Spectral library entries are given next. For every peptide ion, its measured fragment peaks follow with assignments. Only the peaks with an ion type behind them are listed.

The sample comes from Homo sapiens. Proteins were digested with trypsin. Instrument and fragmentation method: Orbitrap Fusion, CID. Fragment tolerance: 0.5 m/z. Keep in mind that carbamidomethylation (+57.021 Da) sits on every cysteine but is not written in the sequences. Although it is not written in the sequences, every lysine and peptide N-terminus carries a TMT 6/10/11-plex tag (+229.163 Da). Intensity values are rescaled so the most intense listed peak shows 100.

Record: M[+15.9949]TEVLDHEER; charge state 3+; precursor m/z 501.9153
285.70: 100 y4 2+, 449.41: 84 y7 2+, 607.23: 76 b3, 600.89: 71 b8 2+, 685.23: 66 y5
304.20: 59 y2, 570.29: 50 y4, 399.78: 42 y6 2+, 798.39: 39 y6, 343.28: 38 y5 2+
665.41: 38 b9 2+, 433.25: 38 y3, 934.51: 29 b6, 536.40: 28 b7 2+, 175.12: 15 y1
608.38: 15 b3 M+1, 686.27: 12 y5 M+1
Est. probability: 0.99

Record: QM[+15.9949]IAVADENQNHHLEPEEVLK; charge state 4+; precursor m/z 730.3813
988.79: 100 b15 2+, 778.00: 67 b18 3+, 811.01: 55 b19 3+, 489.53: 36 y2, 659.70: 36 b15 3+
376.46: 22 y1, 490.68: 16 y2 M+1, 588.51: 15 y3, 956.69: 14 b7-H2O, 848.62: 14 b20 3+ or y20-H2O 3+
924.40: 12 b14 2+, 717.42: 12 y4, 691.99: 9 b16 3+, 974.60: 8 b7, 979.74: 8 b15-H2O 2+
589.58: 7 y3 M+1, 689.55: 6 b4, 1066.14: 5 y16 2+, 908.58: 4 y13 2+, 1115.70: 4 y17 2+
377.50: 3 y1 M+1
Est. probability: 0.99

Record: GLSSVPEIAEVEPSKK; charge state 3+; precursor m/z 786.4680
459.54: 100 y4 2+ or a3, 673.44: 87 b5 or y8 2+, 917.34: 78 y4, 843.20: 75 y11 2+, 376.28: 47 y1
899.29: 35 b7, 730.18: 34 y9 2+, 573.33: 30 y6 2+, 1440.73: 16 b12, 638.02: 15 y7 2+
733.35: 15 y2, 979.68: 15 y14 2+, 900.30: 14 b7 M+1, 542.41: 13 b9 2+, 1441.73: 12 b12 M+1
991.66: 9 b15 2+
Est. probability: 0.99

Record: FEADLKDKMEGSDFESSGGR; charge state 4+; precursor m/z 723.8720
639.61: 100 b7 2+, 808.54: 87 y13 2+, 463.48: 68 y5, 739.58: 67 y7, 376.37: 58 y4
Est. probability: 0.99